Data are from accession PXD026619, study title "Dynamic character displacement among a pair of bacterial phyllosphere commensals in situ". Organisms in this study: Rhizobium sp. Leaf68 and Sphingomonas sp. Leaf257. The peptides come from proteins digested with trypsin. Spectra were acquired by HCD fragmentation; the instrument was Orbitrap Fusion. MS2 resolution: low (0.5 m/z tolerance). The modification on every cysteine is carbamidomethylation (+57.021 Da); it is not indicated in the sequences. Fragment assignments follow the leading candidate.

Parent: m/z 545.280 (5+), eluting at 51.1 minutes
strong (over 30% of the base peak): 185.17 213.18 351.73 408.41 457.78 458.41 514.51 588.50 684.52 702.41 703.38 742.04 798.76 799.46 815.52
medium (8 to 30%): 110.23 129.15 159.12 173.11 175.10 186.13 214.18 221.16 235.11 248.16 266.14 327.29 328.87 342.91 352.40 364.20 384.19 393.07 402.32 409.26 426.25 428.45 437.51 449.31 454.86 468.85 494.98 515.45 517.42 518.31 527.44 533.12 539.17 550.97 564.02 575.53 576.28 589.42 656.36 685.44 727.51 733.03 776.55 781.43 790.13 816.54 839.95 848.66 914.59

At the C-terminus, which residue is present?
Arginine, i.e. R.

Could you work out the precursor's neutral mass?
With 1.00728 as the proton mass, (m/z − 1.00728) × 5 = 2721.364 Da.

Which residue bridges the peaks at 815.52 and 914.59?
They sit 99.07 apart, and that matches valine (V) (residue mass 99.07).

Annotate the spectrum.
* 175.10 = y1
* 248.16 = b2-H2O
* 266.14 = b2
* 351.73 = b6 2+ or y6 2+
* 402.32 = y3
* 408.41 = y7 2+
* 426.25 = a4
* 457.78 = y8 2+
* 468.85 = b8 2+
* 514.51 = y9 2+
* 517.42 = y4
* 518.31 = b9 2+
* 588.50 = y5
* 589.42 = y5 isotope
* 684.52 = b12 2+
* 702.41 = y6 or b6
* 733.03 = b13-H2O 2+
* 742.04 = b13 2+
* 781.43 = b7-H2O
* 798.76 = b14 2+
* 799.46 = b7
* 815.52 = y7
* 816.54 = y7 isotope
* 848.66 = b15 2+
* 914.59 = y8

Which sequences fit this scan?
HKTSFTPHVDCGDNVIVINADKVR (prob. 0.99)

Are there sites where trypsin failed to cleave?
The enzyme failed to cut after K2 and K22, giving a count of 2.

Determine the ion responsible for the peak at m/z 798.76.
The peak at m/z 798.76 comes from b14 2+, that is, the first 14 residues (HKTSFTPHVDCGDN), charge 2+.